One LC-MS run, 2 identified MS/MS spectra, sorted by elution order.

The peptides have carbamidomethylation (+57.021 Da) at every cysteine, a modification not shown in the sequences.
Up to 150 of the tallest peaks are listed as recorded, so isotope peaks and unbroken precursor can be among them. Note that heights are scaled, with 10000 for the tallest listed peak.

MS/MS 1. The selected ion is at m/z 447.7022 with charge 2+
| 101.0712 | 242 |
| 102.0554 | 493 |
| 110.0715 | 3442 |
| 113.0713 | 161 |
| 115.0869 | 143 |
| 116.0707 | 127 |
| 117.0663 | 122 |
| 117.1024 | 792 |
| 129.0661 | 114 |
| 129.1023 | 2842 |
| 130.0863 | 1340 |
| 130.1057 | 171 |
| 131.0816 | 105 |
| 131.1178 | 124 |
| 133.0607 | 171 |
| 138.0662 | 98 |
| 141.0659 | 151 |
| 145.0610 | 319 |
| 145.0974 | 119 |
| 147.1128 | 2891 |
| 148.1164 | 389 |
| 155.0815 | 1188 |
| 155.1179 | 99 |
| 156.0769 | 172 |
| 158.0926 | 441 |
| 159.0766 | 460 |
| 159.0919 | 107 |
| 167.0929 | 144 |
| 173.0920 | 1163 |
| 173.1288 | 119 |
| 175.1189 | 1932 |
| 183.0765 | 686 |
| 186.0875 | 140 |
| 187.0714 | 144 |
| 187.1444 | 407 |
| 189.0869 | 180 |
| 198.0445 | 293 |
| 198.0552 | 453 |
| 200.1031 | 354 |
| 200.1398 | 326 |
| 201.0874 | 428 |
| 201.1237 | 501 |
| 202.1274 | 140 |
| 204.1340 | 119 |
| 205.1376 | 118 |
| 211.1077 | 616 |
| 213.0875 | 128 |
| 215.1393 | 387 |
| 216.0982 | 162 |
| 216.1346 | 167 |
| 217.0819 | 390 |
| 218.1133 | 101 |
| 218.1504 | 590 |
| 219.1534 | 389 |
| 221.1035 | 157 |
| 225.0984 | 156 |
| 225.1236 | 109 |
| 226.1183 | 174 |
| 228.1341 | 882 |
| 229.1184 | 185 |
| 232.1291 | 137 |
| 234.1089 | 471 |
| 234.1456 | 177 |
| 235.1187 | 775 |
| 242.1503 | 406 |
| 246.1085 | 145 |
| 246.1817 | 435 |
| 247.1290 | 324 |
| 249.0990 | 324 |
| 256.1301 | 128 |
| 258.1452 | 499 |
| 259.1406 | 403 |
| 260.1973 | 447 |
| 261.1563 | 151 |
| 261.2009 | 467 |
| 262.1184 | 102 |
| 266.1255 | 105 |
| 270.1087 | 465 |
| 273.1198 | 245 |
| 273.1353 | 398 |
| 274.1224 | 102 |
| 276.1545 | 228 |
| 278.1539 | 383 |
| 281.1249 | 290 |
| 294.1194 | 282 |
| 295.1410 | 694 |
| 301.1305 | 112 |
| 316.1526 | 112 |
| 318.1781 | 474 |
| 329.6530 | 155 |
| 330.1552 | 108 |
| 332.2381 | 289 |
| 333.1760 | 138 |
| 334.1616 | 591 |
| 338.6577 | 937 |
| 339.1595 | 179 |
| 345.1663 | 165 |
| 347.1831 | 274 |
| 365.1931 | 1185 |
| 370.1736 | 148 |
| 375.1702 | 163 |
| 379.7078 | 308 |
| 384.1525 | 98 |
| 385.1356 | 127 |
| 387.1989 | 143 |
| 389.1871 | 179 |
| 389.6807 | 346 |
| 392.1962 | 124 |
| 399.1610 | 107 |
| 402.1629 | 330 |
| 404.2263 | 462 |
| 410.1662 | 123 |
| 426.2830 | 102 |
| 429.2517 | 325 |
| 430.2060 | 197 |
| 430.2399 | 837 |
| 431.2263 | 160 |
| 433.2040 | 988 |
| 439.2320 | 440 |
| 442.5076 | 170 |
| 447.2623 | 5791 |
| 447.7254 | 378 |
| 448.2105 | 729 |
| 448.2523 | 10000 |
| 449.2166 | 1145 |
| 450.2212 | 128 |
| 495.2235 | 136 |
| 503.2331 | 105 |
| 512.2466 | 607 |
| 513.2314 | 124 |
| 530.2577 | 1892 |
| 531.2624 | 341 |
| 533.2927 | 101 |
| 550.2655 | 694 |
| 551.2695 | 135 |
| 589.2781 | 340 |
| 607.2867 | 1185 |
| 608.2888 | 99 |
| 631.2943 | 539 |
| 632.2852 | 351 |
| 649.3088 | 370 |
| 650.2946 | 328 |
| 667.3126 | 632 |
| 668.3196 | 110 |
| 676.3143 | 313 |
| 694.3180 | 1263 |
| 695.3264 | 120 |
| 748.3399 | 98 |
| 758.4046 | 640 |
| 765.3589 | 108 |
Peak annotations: 102.0554 is a1+, 129.1023 is y1-H2O+, 130.0863 is y1-NH3+, 130.1057 is y1-H2O+ isotope, 147.1128 is y1+, 148.1164 is y1+ isotope, 173.0920 is a2+, 183.0765 is b2-H2O+, 201.0874 is b2+, 216.0982 is internal ASG, 246.1085 is internal SGT, 270.1087 is b3-H2O+, 273.1198 is internal TGN, 274.1224 is internal TGN isotope, 278.1539 is y2+, 295.1410 is y6-H2O++, 338.6577 is y7-H2O++, 339.1595 is y7-H2O++ isotope, 375.1702 is y3-NH3+, 392.1962 is y3+, 550.2655 is y5+, 551.2695 is y5+ isotope, 589.2781 is y6-H2O+, 607.2867 is y6+, 608.2888 is y6+ isotope, 676.3143 is y7-H2O+, 694.3180 is y7+, 695.3264 is y7+ isotope, 765.3589 is y8+
Hits: {"EASGTGNMK": "99%"}
Chemical formula: C34H59N11O15S
Precursor mass error: -1.6 ppm
Bond coverage: 7 of 8
Neutral mass: 893.390 Da

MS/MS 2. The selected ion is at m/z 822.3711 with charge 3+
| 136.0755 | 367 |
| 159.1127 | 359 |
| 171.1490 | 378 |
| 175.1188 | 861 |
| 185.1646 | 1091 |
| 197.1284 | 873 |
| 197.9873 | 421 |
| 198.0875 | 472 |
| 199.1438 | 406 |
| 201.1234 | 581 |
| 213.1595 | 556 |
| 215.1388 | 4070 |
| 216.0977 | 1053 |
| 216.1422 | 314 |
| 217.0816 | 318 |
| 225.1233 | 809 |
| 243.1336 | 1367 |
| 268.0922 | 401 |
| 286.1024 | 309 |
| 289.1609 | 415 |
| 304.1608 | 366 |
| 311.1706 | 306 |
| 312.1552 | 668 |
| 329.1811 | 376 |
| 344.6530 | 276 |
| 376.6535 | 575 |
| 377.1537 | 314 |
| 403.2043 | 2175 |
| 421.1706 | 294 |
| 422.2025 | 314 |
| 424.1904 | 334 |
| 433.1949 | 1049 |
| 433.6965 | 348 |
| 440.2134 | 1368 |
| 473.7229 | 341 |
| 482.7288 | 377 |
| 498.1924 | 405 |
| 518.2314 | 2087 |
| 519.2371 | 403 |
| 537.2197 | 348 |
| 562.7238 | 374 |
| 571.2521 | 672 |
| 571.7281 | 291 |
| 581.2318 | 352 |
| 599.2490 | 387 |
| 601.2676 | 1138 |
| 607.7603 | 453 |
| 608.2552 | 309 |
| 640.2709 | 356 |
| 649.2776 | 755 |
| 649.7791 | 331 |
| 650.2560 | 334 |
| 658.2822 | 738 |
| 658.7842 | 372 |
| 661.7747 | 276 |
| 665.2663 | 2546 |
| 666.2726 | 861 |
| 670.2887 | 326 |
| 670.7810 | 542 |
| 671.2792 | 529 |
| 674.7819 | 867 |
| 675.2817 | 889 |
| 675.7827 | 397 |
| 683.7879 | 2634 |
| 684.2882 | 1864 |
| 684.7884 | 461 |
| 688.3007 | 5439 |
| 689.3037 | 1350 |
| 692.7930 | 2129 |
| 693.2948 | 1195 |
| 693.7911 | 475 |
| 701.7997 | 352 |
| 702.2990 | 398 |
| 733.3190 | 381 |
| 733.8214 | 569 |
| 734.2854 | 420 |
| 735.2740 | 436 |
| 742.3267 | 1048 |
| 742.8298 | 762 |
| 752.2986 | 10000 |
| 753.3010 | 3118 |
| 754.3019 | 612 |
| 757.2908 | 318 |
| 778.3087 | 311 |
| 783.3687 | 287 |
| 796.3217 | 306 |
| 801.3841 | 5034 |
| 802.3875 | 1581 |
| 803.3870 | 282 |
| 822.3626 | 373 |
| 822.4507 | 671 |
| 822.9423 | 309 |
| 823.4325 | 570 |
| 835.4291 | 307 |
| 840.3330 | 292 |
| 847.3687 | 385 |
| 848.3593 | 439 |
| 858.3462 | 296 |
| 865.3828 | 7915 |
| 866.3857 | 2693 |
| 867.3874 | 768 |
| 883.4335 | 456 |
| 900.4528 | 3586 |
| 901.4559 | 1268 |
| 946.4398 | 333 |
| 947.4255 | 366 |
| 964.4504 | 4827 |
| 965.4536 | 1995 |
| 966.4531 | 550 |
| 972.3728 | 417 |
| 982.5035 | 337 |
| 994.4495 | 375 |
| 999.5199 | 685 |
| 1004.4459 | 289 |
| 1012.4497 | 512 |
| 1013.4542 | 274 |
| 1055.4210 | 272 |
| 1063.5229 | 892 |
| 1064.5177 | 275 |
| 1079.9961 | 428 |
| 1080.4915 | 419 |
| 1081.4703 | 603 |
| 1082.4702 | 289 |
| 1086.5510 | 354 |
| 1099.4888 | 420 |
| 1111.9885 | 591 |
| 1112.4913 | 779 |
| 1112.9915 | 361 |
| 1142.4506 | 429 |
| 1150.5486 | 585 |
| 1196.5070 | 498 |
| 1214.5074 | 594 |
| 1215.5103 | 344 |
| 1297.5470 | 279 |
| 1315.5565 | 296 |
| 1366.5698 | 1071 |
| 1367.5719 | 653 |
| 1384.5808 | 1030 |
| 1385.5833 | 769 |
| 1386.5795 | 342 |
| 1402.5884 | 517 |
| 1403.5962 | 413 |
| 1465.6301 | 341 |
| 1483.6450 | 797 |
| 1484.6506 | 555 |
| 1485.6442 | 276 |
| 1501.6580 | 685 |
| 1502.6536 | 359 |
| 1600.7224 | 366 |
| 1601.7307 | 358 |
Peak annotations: 171.1490 is internal VV-CO, 175.1188 is y1+, 185.1646 is internal VL-CO, 198.0875 is internal SQ-H2O, 199.1438 is internal VV, 201.1234 is internal LS, 213.1595 is internal VL, 215.1388 is a2+, 216.0977 is internal SQ, 216.1422 is a2+ isotope, 217.0816 is internal DT, 225.1233 is b2-H2O+, 243.1336 is b2+, 289.1609 is y2+, 311.1706 is internal LSQ-H2O, 312.1552 is b3-H2O+, 329.1811 is internal LSQ, 344.6530 is y6-CH4SO++, 376.6535 is y6++, 377.1537 is y6++ isotope, 403.2043 is y3+, 424.1904 is y7-H2O++, 433.1949 is y7++, 433.6965 is y7++ isotope, 440.2134 is b4-H2O+, 473.7229 is y8-H2O++, 482.7288 is y8++, 518.2314 is y4+, 519.2371 is y4+ isotope, 571.2521 is b5-H2O+, 599.2490 is b11-NH3++, 601.2676 is y5-CH4SO+, 607.7603 is b11++, 649.2776 is b12-H2O++, 649.7791 is b12-H2O++ isotope, 658.2822 is b12++, 658.7842 is b12++ isotope, 665.2663 is y5+, 666.2726 is y5+ isotope, 688.3007 is y6-CH4SO+, 689.3037 is y6-CH4SO+ isotope, 692.7930 is b13-H2O++, 693.2948 is b13-H2O++ isotope, 693.7911 is b13-H2O++ 2nd isotope, 701.7997 is b13++, 702.2990 is b13++ isotope, 734.2854 is y6-H2O+, 735.2740 is y6-NH3+, 742.3267 is b14-H2O++, 742.8298 is b14-H2O++ isotope, 752.2986 is y6+, 753.3010 is y6+ isotope, 754.3019 is y6+ 2nd isotope, 801.3841 is y7-CH4SO+, 802.3875 is y7-CH4SO+ isotope, 803.3870 is y7-CH4SO+ 2nd isotope, 847.3687 is y7-H2O+, 848.3593 is y7-NH3+, 865.3828 is y7+, 866.3857 is y7+ isotope, 867.3874 is y7+ 2nd isotope, 900.4528 is y8-CH4SO+, 901.4559 is y8-CH4SO+ isotope, 946.4398 is y8-H2O+, 947.4255 is y8-NH3+, 964.4504 is y8+, 965.4536 is y8+ isotope, 966.4531 is y8+ 2nd isotope, 999.5199 is y9-CH4SO+, 1004.4459 is y18++, 1012.4497 is b9+, 1013.4542 is b9+ isotope, 1063.5229 is y9+, 1064.5177 is y9+ isotope, 1079.9961 is y20-CH4SO++, 1080.4915 is y20-CH4SO++ isotope, 1081.4703 is b10-H2O+, 1082.4702 is b10-H2O+ isotope, 1086.5510 is y10-CH4SO+, 1099.4888 is b10+, 1111.9885 is y20++, 1112.4913 is y20++ isotope, 1112.9915 is y20++ 2nd isotope, 1150.5486 is y10+, 1196.5070 is b11-H2O+, 1214.5074 is b11+, 1215.5103 is b11+ isotope, 1297.5470 is b12-H2O+, 1315.5565 is b12+, 1384.5808 is b13-H2O+, 1385.5833 is b13-H2O+ isotope, 1386.5795 is b13-H2O+ 2nd isotope, 1402.5884 is b13+, 1403.5962 is b13+ isotope, 1483.6450 is b14-H2O+, 1484.6506 is b14-H2O+ isotope, 1485.6442 is b14-H2O+ 2nd isotope, 1501.6580 is b14+, 1502.6536 is b14+ isotope, 1600.7224 is b15+, 1601.7307 is b15+ isotope
Hits: {"ELSQMQSHASDTSVVLSM(ox)DNNR": "99%"}
Chemical formula: C97H161N31O40S2
Precursor mass error: -1.8 ppm
Bond coverage: 15 of 21
Protein: Keratin, type II cytoskeletal 2 oral (KRT76, Q01546)
Organism: Homo sapiens
Neutral mass: 2464.091 Da

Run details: The biological source of the sample is Homo sapiens. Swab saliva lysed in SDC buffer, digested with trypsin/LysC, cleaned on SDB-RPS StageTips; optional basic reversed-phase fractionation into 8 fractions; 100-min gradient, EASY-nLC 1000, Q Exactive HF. Conditions of this sample: material: saliva; clinical group: healthy; fraction: 6. Fragmentation: HCD.